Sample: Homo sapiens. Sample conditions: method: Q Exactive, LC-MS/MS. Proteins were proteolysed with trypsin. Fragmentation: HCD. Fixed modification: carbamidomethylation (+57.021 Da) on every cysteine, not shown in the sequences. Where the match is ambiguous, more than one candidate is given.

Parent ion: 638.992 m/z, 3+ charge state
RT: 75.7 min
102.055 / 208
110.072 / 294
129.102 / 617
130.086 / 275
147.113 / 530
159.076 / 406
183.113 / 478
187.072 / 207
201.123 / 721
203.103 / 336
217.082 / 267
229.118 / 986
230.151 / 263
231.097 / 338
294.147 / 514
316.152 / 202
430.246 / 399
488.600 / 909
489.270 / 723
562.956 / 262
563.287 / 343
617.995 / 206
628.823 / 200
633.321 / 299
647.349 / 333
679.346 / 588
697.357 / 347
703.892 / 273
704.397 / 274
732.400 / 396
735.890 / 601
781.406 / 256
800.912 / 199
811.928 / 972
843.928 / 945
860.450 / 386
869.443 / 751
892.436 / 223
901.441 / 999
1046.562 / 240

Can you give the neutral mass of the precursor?
In daltons, 1913.954, from (m/z − 1.00728) × 3.

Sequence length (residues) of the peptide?
Peptide length = 16 residues.

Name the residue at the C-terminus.
Lysine, i.e. K.

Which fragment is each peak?
147.113 y1
294.147 y2
892.436 y7
628.823 y10^2
679.346 y11^2
735.890 y12^2
843.928 y14^2
562.956 y14^3
901.441 y15^2
229.118 b2
316.152 b3
633.321 b11^2
697.357 b12^2
129.102 y1-18
130.086 y1-17
230.151 y2-64
647.349 y11-64^2
703.892 y12-64^2
811.928 y14-64^2
869.443 b8-17
201.123 a2
217.082 internal-SE
102.055 imm E
110.072 imm H
563.287 y14^3 iso1
704.397 y12-64^2 iso1

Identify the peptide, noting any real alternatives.
LDSELTARHELQVEM[Oxidation]K - 99%